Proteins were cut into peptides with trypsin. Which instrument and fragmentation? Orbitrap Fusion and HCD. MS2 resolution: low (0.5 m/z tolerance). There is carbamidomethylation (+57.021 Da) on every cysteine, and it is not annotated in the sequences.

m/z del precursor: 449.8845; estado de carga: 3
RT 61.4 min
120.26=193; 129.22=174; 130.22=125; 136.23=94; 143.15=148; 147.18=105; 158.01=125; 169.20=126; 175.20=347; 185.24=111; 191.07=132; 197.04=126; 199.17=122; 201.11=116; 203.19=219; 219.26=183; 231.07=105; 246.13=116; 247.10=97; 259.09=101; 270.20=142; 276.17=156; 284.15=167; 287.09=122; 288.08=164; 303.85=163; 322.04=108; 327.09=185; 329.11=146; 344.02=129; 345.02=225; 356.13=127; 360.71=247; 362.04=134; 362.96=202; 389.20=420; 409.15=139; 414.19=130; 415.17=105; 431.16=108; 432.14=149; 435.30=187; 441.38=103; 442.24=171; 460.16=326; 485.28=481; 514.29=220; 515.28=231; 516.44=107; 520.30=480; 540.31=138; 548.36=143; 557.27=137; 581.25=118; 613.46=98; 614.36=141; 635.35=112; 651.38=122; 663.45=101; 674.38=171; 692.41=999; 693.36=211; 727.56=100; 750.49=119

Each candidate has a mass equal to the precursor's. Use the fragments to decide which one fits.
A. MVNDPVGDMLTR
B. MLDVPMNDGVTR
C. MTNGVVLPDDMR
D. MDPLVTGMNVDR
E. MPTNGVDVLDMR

Result: A, MVNDPVGDMLTR.

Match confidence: very high, 99%
Explained peaks: 175.20 is y1; 203.19 is a2; 231.07 is b2; 276.17 is y2; 345.02 is b3; 389.20 is y3; 460.16 is b4; 520.30 is y4; 557.27 is b5; 635.35 is y5; 692.41 is y6; 693.36 is y6 M+1